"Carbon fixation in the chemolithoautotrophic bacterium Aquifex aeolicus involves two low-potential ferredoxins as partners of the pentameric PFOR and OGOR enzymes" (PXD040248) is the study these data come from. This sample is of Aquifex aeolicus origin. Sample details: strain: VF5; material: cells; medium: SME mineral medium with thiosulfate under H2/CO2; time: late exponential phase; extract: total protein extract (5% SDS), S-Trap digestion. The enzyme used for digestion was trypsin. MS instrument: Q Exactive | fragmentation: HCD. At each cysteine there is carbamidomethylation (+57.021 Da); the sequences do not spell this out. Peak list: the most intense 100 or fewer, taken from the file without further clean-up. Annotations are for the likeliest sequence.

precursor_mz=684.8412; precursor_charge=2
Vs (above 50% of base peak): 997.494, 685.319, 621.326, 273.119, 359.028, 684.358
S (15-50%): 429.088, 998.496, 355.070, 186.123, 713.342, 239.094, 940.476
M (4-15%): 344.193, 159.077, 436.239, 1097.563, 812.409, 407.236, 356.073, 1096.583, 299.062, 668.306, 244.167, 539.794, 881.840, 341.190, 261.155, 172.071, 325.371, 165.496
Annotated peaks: y(4) at 436.239, y(6) +NY at 713.342, y(7) +V at 812.409, y(8) +Q at 940.476, y(9) +G at 997.494, y(10) +V at 1096.583, b(2) +TG at 159.077, b(3) +N at 273.119, GN internal at 172.071, y(9)+i at 998.496
Best candidate: TGNVGQVNYSTTK (confidence 99%)
Modifications: none; Chemical formula: C57H93N17O22; Explained intensity: 37%; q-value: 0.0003; Species: Aquifex aeolicus; Observed mass: 1367.668 Da; Termini: one end was not made by the enzyme